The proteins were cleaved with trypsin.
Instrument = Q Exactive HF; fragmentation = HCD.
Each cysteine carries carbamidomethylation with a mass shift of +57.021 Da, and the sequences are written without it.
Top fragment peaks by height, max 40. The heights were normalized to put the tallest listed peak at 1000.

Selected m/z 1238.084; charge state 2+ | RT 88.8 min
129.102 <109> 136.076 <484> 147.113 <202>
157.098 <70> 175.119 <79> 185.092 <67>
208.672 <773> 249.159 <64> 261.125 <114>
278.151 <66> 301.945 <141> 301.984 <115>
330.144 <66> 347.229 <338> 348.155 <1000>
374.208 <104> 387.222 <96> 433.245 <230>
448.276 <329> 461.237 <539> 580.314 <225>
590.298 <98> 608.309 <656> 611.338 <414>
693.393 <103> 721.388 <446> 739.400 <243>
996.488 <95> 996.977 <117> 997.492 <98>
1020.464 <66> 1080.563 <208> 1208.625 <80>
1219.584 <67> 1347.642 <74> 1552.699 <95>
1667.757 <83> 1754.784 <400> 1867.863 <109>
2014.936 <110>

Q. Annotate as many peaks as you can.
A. 129.102 y1-18; 136.076 imm Y; 147.113 y1; 157.098 a2; 185.092 b2; 261.125 internal PY; 330.144 b3-18; 347.229 y3; 348.155 b3; 374.208 internal PYI; 433.245 a4; 448.276 y4; 461.237 b4; 580.314 a5; 590.298 b5-18; 608.309 b5; 611.338 y5; 693.393 a6; 721.388 b6; 739.400 y6; 1020.464 b9-18; 1080.563 y9; 1208.625 y10; 1667.757 y14; 1754.784 y15; 1867.863 y16; 2014.936 y17

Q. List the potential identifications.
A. SPYIFISDDNDQNNLQYTSLK
Estimated confidence: secure